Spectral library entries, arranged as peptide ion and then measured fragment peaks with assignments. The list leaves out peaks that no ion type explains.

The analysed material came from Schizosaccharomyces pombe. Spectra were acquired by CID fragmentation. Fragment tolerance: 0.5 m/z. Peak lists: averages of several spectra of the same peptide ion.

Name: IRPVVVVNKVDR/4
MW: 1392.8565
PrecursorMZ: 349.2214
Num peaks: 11
277.30 21 y7³⁺
283.30 28 b5²⁺
290.10 5 y2
310.30 12 y8³⁺
332.90 15 b6²⁺
365.90 51 y6²⁺
415.40 100 y7²⁺
464.90 10 y8²⁺
466.40 19 b4
565.50 16 b5
566.50 4 b5+i
Assignment confidence: almost certain

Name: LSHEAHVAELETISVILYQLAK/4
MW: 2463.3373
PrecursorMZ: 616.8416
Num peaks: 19
218.20 15 y2
459.30 18 y4
539.70 15 b15³⁺
577.40 93 b16³⁺
608.70 14 b11²⁺
659.50 21 b12²⁺
706.90 31 b13-H2O²⁺
712.20 31 b19³⁺
716.10 19 b13²⁺
735.60 67 y6
736.40 17 y6+i
759.60 21 b14²⁺
799.90 100 b15-H2O²⁺
808.70 46 b15²⁺
848.50 48 y7
849.60 23 y7+i
865.70 98 b16²⁺
922.20 53 b17²⁺
1067.70 21 b19²⁺
Assignment confidence: almost certain